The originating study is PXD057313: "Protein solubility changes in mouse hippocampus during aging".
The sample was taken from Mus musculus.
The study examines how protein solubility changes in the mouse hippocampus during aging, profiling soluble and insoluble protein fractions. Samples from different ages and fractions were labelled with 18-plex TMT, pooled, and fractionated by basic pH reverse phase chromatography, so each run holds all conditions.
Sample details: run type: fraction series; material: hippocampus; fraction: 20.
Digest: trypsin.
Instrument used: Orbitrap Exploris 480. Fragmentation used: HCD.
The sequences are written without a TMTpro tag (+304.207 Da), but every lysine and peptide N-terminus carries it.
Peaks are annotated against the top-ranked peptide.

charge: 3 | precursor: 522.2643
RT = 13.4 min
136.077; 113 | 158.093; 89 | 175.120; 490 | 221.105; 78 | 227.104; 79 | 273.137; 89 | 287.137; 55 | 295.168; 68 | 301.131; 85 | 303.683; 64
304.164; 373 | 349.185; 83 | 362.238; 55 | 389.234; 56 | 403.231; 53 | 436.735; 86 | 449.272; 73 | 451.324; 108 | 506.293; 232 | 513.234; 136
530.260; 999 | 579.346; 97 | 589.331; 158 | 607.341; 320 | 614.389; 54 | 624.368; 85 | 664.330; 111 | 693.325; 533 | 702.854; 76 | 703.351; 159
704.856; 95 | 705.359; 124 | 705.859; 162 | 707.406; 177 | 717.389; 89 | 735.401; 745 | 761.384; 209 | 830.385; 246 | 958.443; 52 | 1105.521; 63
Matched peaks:
m/z 136.077: Y immonium
m/z 158.093: y1-NH3
m/z 175.120: y1
m/z 227.104: int PE
m/z 273.137: int HY-CO
m/z 287.137: y2-NH3
m/z 301.131: int HY
m/z 304.164: y2
m/z 362.238: b1
m/z 436.735: b6²⁺
m/z 449.272: b2
m/z 506.293: b3
m/z 513.234: y4-NH3
m/z 530.260: y4
m/z 579.346: a4
m/z 589.331: b4-H2O
m/z 607.341: b4
m/z 693.325: y5
m/z 707.406: a5
m/z 717.389: b5-H2O
m/z 735.401: b5
m/z 830.385: y6
m/z 958.443: y7
Best match: GSGTQHYPEER, high
Modifications: only the fixed ones
Molecular formula: C60[13C]7H102N18[15N]2O23
Monoisotopic mass: 1563.7602 Da
Backbone bonds with an ion: 9 of 10
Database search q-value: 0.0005
Protein: SAFB-like transcription modulator (Sltm, Q8CH25)
Position in protein: 938-948
Precursor neutral mass: 1563.771 Da
Likely interfering peptide: RASGEPSVESSR/3 at m/z 522.62, with y3 349.185, y6 664.330, y7 761.384, y11 1105.521